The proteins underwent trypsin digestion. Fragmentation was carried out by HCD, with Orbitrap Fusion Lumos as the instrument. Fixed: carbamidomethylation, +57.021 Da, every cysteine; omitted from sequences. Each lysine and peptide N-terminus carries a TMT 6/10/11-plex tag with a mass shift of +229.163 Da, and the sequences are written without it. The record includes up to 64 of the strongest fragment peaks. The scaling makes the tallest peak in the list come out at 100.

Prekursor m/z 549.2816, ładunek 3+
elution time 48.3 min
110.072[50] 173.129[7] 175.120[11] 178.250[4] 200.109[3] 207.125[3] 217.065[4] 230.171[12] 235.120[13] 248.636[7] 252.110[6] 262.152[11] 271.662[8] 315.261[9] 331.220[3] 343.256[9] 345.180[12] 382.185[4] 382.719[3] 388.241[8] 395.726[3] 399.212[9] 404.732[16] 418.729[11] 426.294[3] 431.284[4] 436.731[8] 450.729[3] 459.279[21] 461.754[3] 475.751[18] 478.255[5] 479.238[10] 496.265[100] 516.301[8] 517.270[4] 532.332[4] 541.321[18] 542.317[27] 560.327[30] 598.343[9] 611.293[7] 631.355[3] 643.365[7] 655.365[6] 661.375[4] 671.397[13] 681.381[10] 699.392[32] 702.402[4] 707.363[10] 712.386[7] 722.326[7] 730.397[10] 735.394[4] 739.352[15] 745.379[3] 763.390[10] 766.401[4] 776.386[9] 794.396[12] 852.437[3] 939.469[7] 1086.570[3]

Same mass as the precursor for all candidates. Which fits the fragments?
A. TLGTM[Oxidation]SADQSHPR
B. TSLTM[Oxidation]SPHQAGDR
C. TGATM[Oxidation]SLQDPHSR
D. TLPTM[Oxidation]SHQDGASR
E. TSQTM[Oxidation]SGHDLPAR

C, TGATM[Oxidation]SLQDPHSR.

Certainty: 99%
Peaks accounted for: 496.265 -> y4 | 110.072 -> immonium H | 560.327 -> b4 | 542.317 -> b4-H2O | 459.279 -> b3 | 739.352 -> y6 | 235.120 -> PH internal | 230.171 -> tag ion | 794.396 -> b6 | 262.152 -> y2 | 175.120 -> y1 | 707.363 -> b5 | 730.397 -> b6-CH4SO | 479.238 -> y4-NH3 | 776.386 -> b6-H2O | 399.212 -> y3 | 388.241 -> b2 | 248.636 -> y4++ | 643.365 -> b5-CH4SO | 939.469 -> y8 | 611.293 -> y5 | 722.326 -> y6-NH3 | 478.255 -> y4-H2O | 431.284 -> a3 | 532.332 -> a4 | 382.185 -> y3-NH3 | 766.401 -> a6 | 200.109 -> y3++ | 1086.570 -> b9-CH4SO | 852.437 -> y7 | 331.220 -> b1 | 207.125 -> PH-CO internal